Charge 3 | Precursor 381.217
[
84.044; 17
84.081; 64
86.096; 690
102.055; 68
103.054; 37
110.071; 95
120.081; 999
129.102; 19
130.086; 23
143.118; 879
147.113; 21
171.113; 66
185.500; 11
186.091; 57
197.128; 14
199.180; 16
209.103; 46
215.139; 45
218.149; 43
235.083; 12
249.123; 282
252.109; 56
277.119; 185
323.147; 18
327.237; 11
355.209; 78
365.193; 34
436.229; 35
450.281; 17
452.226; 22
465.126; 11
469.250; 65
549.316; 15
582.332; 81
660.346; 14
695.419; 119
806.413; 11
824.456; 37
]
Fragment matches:
  147.113 y1
  218.149 y2
  355.209 y3
  469.250 y4
  582.332 y5
  695.419 y6
  824.456 y7
  171.113 b2
  129.102 y1-H2O
  130.086 y1-NH3
  452.226 y4-NH3
  143.118 a2
  209.103 int HA
  249.123 int FE-CO
  252.109 int NH
  277.119 int FE
  323.147 int NHA
  365.193 int LNH
  436.229 int LNHA
  84.044 Imm-E-H2O
  84.081 Imm-K-NH3
  86.096 Imm-L/I
  102.055 Imm-E
  110.071 Imm-H
  120.081 Imm-F
Sequence: GIFELLNHAK
Estimated probability: 0.99
Modified residues: none
Calculated mass: 1140.6291 Da
Share of listed intensity explained: 94%
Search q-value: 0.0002
Precursor neutral mass: 1140.629 Da

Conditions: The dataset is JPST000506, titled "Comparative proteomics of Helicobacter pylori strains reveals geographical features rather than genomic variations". The study profiles the whole proteomes of 7 Helicobacter pylori strains by LC-MS/MS. It searches the data against a non-redundant tryptic peptide database built from 52 sequenced H. pylori genomes, so that strains without a sequenced genome can also be analysed. Strains are clustered by proteome profile and compared with genome-based clustering, and phosphorylation sites are identified. The sample: organism: Helicobacter pylori. Proteins were subjected to digestion with trypsin.